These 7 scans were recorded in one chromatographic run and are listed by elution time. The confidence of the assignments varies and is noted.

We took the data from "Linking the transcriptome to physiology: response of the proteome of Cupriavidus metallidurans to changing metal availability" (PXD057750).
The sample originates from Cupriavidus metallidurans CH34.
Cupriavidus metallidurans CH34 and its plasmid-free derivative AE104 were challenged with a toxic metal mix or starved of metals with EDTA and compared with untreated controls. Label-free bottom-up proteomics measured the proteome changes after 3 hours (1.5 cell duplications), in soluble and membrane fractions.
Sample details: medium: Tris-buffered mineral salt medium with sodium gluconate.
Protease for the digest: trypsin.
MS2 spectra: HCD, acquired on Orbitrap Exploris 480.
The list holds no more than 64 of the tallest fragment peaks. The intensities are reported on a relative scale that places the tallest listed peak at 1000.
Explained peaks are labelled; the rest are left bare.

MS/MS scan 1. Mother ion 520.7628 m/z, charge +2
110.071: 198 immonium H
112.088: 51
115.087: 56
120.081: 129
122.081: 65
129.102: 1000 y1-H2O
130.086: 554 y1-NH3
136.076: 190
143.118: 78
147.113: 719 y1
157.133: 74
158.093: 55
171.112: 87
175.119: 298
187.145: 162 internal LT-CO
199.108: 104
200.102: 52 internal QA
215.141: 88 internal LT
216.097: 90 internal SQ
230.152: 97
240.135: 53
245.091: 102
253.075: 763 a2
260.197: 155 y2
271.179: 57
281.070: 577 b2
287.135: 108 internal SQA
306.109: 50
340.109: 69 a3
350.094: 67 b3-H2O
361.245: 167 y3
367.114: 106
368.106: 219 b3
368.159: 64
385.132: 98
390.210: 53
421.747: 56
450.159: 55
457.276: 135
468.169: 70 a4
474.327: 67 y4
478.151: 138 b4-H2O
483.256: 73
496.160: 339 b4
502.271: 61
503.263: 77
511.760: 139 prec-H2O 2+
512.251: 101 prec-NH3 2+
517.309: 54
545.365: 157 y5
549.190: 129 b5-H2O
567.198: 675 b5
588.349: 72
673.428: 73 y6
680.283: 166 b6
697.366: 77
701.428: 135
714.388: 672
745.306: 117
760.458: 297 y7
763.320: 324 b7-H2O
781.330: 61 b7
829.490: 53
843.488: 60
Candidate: C(+39.99)HSQALTIK (prob. 75%)

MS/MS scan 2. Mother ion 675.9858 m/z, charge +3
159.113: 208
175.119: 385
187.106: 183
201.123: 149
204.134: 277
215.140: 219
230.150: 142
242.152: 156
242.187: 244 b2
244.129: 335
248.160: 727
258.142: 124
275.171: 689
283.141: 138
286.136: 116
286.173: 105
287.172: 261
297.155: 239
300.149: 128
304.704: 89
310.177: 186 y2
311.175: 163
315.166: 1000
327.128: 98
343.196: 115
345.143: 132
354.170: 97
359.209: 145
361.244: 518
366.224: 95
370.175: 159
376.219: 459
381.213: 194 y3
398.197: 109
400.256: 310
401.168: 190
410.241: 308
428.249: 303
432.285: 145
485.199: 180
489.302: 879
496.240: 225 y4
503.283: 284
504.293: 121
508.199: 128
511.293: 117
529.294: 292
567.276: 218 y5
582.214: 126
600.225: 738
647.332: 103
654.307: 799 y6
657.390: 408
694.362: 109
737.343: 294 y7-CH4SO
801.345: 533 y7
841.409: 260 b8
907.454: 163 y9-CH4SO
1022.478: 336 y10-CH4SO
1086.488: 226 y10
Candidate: LKPANSDDVN(+0.98)GLM(+15.99)SADAYK (prob. 90%)
Bonds covered: 9 of 18; Order taken from the database: L1-K2, P3-D8, N10-L12, Y18-K19

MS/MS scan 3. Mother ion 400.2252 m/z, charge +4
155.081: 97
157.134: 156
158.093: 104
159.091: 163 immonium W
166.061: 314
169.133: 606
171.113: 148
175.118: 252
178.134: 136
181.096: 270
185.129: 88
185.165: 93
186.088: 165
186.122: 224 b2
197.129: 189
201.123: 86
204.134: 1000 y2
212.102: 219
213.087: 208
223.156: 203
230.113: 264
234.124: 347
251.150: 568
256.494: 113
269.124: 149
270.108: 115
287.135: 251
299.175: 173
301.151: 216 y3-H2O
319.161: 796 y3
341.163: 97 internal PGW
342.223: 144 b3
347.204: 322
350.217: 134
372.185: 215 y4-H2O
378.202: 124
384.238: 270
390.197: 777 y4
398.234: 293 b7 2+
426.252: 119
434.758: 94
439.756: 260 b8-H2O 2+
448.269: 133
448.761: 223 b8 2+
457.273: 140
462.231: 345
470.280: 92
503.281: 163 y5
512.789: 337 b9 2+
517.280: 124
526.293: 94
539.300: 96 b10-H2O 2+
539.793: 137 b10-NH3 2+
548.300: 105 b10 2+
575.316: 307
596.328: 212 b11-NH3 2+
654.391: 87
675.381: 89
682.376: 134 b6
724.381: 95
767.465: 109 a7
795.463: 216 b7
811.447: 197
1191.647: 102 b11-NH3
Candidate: GKRPGWLTQALAN(+0.98)GK (prob. 99%)
Bonds covered: 10 of 14; Order taken from the database: G1-K2, P4-W6, G14-K15

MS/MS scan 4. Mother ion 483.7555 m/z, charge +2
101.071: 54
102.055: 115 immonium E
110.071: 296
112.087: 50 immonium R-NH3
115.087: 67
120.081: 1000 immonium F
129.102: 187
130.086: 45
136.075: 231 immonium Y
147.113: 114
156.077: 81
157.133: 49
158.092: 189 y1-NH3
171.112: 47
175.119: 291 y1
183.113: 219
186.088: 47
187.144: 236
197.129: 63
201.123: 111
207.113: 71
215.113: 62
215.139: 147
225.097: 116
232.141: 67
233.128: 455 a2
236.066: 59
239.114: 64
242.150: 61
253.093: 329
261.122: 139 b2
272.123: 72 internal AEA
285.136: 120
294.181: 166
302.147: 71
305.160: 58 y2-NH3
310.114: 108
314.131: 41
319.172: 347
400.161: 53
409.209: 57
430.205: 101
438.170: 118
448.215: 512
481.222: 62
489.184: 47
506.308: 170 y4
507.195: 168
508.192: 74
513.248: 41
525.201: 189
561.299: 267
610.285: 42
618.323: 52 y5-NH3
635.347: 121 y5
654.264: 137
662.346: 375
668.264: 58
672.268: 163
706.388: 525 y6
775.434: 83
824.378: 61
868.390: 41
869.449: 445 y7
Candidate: PYAEALFR (prob. 99%)
Bonds covered: 5 of 7; Order taken from the database: A5-F7

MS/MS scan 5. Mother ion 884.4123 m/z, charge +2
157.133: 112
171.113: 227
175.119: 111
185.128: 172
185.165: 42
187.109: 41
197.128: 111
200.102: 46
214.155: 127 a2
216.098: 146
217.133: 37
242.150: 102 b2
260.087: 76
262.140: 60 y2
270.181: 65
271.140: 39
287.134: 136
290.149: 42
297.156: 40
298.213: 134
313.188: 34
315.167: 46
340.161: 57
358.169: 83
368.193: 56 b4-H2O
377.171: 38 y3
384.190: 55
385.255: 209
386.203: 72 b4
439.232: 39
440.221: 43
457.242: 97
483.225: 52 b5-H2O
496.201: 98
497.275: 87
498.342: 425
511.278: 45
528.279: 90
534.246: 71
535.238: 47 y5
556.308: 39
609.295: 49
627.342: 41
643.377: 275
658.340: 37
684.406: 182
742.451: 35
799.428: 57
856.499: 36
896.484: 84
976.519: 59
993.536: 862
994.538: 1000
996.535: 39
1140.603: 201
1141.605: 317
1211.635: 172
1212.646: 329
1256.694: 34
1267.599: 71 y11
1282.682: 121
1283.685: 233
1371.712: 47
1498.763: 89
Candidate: QLSGDPFNNFISAN(+0.98)DK (prob. 25%); else QLSGDPFN(+0.98)NFISANDK (prob. 5%); else QLSGDPFNN(+0.98)FISANDK (prob. 5%)
These differ only in where the modification sits.

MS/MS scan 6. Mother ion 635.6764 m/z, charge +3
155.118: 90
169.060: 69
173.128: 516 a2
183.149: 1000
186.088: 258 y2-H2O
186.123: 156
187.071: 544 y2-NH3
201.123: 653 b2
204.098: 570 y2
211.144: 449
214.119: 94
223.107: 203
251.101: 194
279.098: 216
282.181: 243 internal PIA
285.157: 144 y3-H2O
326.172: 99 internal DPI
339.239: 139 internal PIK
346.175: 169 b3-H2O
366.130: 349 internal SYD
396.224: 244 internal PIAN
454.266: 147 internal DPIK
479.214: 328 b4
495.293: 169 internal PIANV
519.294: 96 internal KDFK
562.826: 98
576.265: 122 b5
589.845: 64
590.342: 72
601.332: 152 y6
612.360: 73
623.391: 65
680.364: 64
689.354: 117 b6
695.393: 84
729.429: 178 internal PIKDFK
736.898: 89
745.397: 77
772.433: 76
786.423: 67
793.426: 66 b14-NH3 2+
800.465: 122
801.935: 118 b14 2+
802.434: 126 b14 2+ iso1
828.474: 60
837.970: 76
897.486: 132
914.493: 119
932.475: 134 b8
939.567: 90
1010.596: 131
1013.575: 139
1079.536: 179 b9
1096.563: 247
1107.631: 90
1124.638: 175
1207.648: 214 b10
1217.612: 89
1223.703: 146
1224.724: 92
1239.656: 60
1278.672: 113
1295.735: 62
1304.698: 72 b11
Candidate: LSYDPIKDFKPIANVAN (prob. 99%)
Bonds covered: 10 of 16; Order taken from the database: L1-S2, Y3-D4, K7-D8, I12-N14, A16-N17

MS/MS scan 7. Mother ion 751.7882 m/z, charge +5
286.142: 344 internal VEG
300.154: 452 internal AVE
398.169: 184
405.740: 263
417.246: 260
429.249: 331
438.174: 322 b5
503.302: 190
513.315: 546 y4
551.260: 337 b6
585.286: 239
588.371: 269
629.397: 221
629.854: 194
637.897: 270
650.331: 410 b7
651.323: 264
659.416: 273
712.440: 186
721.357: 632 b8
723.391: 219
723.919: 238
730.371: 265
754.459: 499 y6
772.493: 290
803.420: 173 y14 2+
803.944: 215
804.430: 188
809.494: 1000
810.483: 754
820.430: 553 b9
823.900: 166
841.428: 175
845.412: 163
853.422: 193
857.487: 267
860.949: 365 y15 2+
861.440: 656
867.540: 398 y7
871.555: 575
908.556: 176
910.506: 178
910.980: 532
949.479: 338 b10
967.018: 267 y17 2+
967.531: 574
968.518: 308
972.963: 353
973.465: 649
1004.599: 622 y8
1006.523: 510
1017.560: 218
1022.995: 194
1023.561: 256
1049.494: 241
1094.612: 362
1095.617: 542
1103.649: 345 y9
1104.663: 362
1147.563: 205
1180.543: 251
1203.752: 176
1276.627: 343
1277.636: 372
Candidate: DAGGHIVAVEGLETGEWVLVDC(+57.02)GDAVVHILQPQLR via the M+2 peak (prob. 90%)
Bonds covered: 14 of 34; Order taken from the database: D1-H5, G11-V18, L19-V20, C22-V26, L30-Q31, P32-R35